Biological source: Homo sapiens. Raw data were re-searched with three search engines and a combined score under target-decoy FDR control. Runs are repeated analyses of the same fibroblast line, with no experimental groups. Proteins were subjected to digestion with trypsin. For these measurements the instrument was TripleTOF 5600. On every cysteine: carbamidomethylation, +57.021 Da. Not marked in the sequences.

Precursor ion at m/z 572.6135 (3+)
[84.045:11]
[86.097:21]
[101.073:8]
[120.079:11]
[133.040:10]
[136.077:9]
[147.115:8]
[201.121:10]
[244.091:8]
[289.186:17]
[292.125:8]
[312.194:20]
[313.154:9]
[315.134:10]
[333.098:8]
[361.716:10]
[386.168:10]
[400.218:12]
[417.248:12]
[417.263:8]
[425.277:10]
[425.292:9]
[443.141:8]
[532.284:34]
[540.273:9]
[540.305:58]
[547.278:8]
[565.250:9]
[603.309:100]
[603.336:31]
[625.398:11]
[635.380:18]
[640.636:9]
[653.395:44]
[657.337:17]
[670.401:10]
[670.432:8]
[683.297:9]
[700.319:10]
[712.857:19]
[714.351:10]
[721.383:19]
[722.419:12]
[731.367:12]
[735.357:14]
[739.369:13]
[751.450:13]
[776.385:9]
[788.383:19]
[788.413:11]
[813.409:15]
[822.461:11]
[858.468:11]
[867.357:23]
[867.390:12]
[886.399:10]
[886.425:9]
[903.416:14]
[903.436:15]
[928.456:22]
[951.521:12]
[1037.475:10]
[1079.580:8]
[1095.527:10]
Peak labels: {"603.309": "y6", "540.305": "b5", "653.395": "b6", "928.456": "b8", "86.097": "imm(L/I)", "312.194": "b3", "788.383": "y8", "635.380": "b6-H2O", "289.186": "y3", "813.409": "b7", "903.416": "y9", "417.248": "y4", "731.367": "y7", "400.218": "y4-NH3", "84.045": "imm(Q-NH3)", "386.168": "int ADQA", "201.121": "y2-NH3", "425.277": "b4", "886.399": "y9-NH3", "714.351": "y7-NH3", "1095.527": "b10-H2O", "147.115": "y1"}
Ranking:
1) TPLIDLCDGQADQAAK	0.99
Modifications: only the fixed ones | Calculated mass: 1714.8196 Da | Bonds covered: 11 of 15 | Protein: Constitutive coactivator of PPAR-gamma-like protein 1 (FAM120A, Q9NZB2) | Position in protein: 819-834 | Organism: Homo sapiens | Precursor neutral mass: 1714.819 Da